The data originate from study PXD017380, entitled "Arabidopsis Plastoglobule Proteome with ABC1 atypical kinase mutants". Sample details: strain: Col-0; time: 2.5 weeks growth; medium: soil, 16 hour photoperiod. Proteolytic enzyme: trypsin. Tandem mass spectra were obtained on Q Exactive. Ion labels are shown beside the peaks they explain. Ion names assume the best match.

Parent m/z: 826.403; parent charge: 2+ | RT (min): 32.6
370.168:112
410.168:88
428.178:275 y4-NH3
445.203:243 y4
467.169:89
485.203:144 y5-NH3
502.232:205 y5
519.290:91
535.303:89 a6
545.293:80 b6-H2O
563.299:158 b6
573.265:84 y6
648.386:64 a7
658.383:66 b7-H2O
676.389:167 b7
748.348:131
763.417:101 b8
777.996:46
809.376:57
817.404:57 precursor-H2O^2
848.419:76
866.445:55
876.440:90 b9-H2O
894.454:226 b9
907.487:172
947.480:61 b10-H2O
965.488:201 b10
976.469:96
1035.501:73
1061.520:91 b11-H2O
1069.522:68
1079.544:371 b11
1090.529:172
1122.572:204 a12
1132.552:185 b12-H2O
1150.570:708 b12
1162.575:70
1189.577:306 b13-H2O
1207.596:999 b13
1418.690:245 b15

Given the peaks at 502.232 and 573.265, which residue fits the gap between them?
Observed difference: 71.033. Matching residue: alanine (A). Residue mass: 71.037.

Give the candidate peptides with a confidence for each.
  HTGPGILSMANAGPNTN [0.99]

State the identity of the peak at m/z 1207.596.
The annotation at m/z 1207.596 is b13, which stands for the first 13 residues (HTGPGILSMANAG), charge 1+.

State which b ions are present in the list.
b6, b7, b8, b9, b10, b11, b12, b13 and b15.

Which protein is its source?
Peptidyl-prolyl cis-trans isomerase CYP20-3, chloroplastic (CYP20-3, P34791), residues 183 to 199 (shared; other genes: 2).